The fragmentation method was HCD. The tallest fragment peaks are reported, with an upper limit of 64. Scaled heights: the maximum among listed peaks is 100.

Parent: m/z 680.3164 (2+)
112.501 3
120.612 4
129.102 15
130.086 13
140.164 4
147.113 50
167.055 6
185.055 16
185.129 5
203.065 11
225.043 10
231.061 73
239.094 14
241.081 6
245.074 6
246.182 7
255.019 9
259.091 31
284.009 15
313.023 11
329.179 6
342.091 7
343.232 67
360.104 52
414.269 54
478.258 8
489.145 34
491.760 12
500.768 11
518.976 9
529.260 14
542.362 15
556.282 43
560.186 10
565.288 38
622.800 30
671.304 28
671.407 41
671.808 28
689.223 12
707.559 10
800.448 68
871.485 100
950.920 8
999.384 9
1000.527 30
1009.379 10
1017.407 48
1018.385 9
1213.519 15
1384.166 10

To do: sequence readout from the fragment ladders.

Charge 2+ and m/z 680.3164 put the neutral mass of the precursor at 1358.618 Da.

In the y series, reading runs from the C-terminus and begins at water plus a proton (19.018):
y1 147.113: +128.095 = K
y2 246.182: +99.069 = V
y3 343.232: +97.050 = P
y4 414.269: +71.037 = A
y5 542.362: +128.093 = K
y6 671.407: +129.045 = E
y7 800.448: +129.041 = E
y8 871.485: +71.037 = A
y9 1000.527: +129.042 = E
MH+ exceeds the last y ion by 359.10, corresponding to unidentified residues

From a start of one proton (1.007), the b ions read from the N-terminal end:
b2 231.061: +230.054 = possibly D + D
b3 360.104: +129.043 = E
b4 489.145: +129.041 = E
b5 560.186: +71.041 = A
b6 689.223: +129.037 = E
b(n) 1017.407: +328.184 = unidentified residues
b(n) 1213.519: +196.112 = a gap (could be P + V, in either order)
Delta mass, final b ion to full peptide (MH+ minus water): 128.10 = K

The steps fix [230.054 Da]EEAEEKAPVK, where a mass stands for residues that they leave open.

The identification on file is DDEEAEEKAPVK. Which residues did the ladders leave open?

230.054 Da is DD, whose residues add up to 230.054.
The whole peptide comes to 1358.620 Da, against 1358.618 measured.

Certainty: very high, 99%
Peak labels: 147.113 y(1), 246.182 y(2), 343.232 y(3), 414.269 y(4), 542.362 y(5), 671.407 y(6), 800.448 y(7), 871.485 y(8), 1000.527 y(9), 500.768 y(9)(2+), 565.288 y(10)(2+), 622.800 y(11)(2+), 231.061 b(2), 360.104 b(3), 489.145 b(4), 560.186 b(5), 689.223 b(6), 1017.407 b(9), 1213.519 b(11), 129.102 y(1)-H2O, 130.086 y(1)-NH3, 491.760 y(9)-H2O(2+), 556.282 y(10)-H2O(2+), 342.091 b(3)-H2O, 999.384 b(9)-H2O, 203.065 a(2), 671.304 p-H2O(2+), 671.808 p-NH3(2+), 241.081 EE-H2O internal, 245.074 DE internal, 259.091 EE internal, 329.179 EKA internal